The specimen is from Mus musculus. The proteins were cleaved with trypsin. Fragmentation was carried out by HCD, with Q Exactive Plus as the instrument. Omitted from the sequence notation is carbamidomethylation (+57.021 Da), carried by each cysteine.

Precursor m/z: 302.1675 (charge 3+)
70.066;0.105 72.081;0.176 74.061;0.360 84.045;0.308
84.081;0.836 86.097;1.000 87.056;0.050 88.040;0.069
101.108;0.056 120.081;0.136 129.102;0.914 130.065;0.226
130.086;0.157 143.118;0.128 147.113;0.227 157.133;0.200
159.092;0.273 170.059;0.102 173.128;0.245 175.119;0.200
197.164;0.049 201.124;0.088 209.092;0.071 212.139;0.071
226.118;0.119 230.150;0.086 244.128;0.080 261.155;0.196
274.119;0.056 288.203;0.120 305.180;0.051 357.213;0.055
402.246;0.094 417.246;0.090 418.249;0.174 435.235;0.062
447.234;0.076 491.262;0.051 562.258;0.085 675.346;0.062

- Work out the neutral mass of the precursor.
  With 1.00728 as the proton mass, (m/z − 1.00728) × 3 = 903.481 Da.

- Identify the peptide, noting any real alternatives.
  TKIDWNK (near certain, 99%)

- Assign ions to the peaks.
  74.061 is y(1)++, 84.081 is K-NH3 immonium, 86.097 is L/I immonium, 87.056 is N immonium, 88.040 is D immonium, 101.108 is K immonium, 129.102 is y(1)-H2O+, 130.086 is y(1)-NH3+, 147.113 is y(1)+, 159.092 is W immonium, 212.139 is b(2)-H2O+, 230.150 is b(2)+, 244.128 is y(2)-NH3+, 261.155 is y(2)+, 357.213 is internal-KID, 447.234 is y(3)+, 562.258 is y(4)+, 675.346 is y(5)+

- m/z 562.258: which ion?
  The signal at m/z 562.258 is annotated y(4)+: the last 4 residues (DWNK), charge 1+.